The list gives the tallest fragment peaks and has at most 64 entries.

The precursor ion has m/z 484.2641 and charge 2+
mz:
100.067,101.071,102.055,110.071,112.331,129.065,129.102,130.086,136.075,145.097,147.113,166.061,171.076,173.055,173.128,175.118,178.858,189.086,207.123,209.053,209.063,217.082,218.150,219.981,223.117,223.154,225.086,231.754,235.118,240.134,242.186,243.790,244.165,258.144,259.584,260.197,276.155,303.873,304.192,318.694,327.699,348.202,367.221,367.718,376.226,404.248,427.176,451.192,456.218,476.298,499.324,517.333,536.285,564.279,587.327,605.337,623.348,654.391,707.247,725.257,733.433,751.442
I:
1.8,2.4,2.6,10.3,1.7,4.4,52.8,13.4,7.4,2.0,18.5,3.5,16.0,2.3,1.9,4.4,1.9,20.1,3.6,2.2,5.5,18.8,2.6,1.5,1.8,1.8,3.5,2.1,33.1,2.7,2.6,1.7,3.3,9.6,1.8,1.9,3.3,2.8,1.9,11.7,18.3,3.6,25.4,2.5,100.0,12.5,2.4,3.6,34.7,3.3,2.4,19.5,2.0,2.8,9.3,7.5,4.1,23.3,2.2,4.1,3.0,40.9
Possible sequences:
#1 TDPHIKEK	99%
Elemental formula: C42H70N12O14 | Monoisotopic mass: 966.5134 Da | Mass error: +0.2 ppm | Explained intensity: 76% | Cleavages seen: 6 of 7 | Protein: Armadillo repeat-containing X-linked protein 2 (ARMCX2, Q7L311) | Location: 440-447 | Species: Homo sapiens | Observed mass: 966.514 Da
Fragment ions:
  376.23 y6++
  129.10 y1-H2O
  751.44 y6
  235.12 internal PH
  367.22 y6-H2O++
  654.39 y5
  189.09 a2
  517.33 y4
  217.08 b2
  147.11 y1
  327.70 y5++
  130.09 y1-NH3
  404.25 y3
  318.69 y5-H2O++
  110.07 imm(H)
  258.14 y2-H2O
  605.34 internal PHIKE
  451.19 b4
  348.20 internal PHI
  207.12 internal PH-CO
  276.16 y2
  476.30 internal PHIK
  733.43 y6-H2O
  564.28 b5
  242.19 internal IK
  102.06 imm(E)
  499.32 y4-H2O

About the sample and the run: The sample was prepared from Homo sapiens. enzyme=trypsin. The fragmentation method was HCD, and the measurements were made on Q Exactive.